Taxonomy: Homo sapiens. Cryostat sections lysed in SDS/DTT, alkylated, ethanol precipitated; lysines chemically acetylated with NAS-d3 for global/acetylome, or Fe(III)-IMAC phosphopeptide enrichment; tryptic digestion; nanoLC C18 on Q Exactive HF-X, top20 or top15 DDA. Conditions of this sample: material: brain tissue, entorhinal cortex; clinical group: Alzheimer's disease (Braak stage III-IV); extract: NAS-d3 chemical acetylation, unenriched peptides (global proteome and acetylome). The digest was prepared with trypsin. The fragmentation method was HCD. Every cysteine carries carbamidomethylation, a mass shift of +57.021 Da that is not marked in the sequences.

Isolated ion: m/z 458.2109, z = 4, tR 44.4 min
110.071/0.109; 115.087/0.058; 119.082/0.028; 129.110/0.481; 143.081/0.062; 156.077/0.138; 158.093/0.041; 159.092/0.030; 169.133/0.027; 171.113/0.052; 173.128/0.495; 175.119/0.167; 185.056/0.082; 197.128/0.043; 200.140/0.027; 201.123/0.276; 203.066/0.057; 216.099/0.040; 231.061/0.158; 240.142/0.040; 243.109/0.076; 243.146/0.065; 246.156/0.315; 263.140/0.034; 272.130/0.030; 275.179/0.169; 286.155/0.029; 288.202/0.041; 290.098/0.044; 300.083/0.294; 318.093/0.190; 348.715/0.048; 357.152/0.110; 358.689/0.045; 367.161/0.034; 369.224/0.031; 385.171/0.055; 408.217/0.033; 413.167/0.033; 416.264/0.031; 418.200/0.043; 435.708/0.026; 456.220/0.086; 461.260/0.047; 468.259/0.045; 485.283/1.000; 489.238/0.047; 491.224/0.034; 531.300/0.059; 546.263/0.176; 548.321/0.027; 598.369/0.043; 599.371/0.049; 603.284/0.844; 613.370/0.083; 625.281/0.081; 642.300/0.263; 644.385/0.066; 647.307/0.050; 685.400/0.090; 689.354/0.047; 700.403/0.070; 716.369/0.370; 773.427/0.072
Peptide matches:
1. MRHEAPMQMASAQDAR (good)
Modifications: none
Elemental formula: C72H120N26O24S3
Calculated mass: 1828.8131 Da
Explained intensity: 22%
Bond coverage: 6 of 15
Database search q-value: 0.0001
Organism: Homo sapiens
Assignments: y11++ = 603.284 | y2 = 246.156 | y1 = 175.119 | imm. H = 110.071 | b5 = 625.281 | y6 = 647.307 | y4 = 489.238 | y1-NH3 = 158.093 | b8++ = 491.224 | y5-NH3++ = 272.130